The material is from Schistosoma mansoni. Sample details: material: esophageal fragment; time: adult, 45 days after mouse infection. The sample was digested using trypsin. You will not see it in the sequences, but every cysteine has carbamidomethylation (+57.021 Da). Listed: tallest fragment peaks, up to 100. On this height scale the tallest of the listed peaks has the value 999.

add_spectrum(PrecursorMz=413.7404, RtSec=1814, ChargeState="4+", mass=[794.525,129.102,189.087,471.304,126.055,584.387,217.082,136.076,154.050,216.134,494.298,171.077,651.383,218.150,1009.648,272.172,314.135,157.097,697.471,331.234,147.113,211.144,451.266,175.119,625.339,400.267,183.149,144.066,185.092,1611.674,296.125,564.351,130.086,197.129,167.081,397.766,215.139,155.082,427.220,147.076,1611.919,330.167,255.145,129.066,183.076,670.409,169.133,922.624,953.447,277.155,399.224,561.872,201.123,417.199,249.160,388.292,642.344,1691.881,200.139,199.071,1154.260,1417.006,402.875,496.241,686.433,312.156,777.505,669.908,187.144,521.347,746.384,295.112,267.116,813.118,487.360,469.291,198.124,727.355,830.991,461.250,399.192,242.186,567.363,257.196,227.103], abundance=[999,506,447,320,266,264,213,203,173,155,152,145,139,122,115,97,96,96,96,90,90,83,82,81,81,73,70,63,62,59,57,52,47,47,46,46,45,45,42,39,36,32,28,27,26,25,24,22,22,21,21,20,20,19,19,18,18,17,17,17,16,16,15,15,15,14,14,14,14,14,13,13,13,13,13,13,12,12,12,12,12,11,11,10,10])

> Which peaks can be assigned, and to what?
y1 = 175.119 | y2 = 272.172 | y3 = 400.267 | y4 = 471.304 | y5 = 584.387 | y6 = 697.471 | y7 = 794.525 | y7++ = 397.766 | y8 = 922.624 | y9 = 1009.648 | y10++ = 561.872 | y12++ = 669.908 | b2 = 217.082 | b3 = 314.135 | y2-NH3 = 255.145 | y5-NH3 = 567.363 | y7-NH3 = 777.505 | b2-H2O = 199.071 | b3-H2O = 296.125 | a2 = 189.087 | internal PS-CO = 157.097 | internal PS-H2O = 167.081 | internal PL-CO = 183.149 | internal PS = 185.092 | internal SK-H2O = 198.124 | internal AK = 200.139 | internal IS = 201.123 | internal PL = 211.144 | internal SK = 216.134 | internal EP = 227.103 | internal SEI-H2O = 312.156 | internal SEI = 330.167 | internal SEIS = 417.199 | internal PSEI = 427.220 | internal PSEISK = 642.344

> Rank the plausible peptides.
SEPSEISKPLIAKPR
ID confidence: 99%
Not ruled out: none

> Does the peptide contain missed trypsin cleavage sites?
Missed cleavages: none.

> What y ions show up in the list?
y1, y2, y3, y4, y5, y6, y7, y8, y9, y10 and y12.